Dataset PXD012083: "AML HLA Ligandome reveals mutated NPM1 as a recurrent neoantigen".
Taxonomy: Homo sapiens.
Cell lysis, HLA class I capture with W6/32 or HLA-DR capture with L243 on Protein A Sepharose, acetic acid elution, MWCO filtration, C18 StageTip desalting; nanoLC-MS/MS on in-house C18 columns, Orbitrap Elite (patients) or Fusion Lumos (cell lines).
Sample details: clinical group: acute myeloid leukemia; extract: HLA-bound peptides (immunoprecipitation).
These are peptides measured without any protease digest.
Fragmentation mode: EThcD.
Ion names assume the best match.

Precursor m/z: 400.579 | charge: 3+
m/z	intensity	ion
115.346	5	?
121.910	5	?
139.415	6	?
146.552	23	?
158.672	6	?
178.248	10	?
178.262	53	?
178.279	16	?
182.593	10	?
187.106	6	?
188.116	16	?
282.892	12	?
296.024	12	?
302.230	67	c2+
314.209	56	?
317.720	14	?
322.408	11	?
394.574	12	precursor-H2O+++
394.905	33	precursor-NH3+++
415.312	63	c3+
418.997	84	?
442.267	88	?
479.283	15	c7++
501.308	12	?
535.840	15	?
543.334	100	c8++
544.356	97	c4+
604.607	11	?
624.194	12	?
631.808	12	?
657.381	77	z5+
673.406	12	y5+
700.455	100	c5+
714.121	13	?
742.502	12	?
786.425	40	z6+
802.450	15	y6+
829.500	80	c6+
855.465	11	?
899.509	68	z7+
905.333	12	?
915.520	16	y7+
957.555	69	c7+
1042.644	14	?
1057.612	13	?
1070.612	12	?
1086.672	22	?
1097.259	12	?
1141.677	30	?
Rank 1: KRLEREQKL
Match confidence: 99%
Alternative assignments: nothing close
Monoisotopic mass: 1198.7146 Da
Intensity explained: 57%
Backbone bonds with an ion: 7 of 8
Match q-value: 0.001
Protein: Geranylgeranyl transferase type-2 subunit alpha (RABGGTA, Q92696)
Residues: 17-25
Stretches of unproven order: K1-R2